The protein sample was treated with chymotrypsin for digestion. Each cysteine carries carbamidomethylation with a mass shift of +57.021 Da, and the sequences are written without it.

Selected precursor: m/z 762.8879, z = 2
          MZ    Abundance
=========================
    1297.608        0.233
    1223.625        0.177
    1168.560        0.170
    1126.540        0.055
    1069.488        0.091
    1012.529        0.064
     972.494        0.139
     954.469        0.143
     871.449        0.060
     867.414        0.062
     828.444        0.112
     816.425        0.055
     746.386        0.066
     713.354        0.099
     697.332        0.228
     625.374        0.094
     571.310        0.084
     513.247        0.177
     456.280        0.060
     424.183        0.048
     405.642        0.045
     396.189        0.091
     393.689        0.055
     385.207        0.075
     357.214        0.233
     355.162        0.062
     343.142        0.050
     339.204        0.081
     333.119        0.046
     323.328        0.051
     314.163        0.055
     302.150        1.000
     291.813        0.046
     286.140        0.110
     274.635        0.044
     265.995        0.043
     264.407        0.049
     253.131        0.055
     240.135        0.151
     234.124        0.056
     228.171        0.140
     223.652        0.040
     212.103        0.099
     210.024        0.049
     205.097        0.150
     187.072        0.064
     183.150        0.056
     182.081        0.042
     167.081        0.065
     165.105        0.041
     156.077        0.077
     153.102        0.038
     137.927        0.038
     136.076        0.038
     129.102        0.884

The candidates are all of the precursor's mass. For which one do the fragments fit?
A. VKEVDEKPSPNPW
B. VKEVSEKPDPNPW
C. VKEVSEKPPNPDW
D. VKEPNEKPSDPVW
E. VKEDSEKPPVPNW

The answer is A.

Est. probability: 99%
Labelled peaks:
205.097	y1
212.103	int(PN)
228.171	b2
302.150	y2
339.204	b3-H2O
357.214	b3
396.189	int(PSPN)
456.280	b4
513.247	y4
571.310	b5
697.332	y6
713.354	y12^2
828.444	b7
954.469	y8
1012.529	b9
1069.488	y9
1168.560	y10
1223.625	b11
1297.608	y11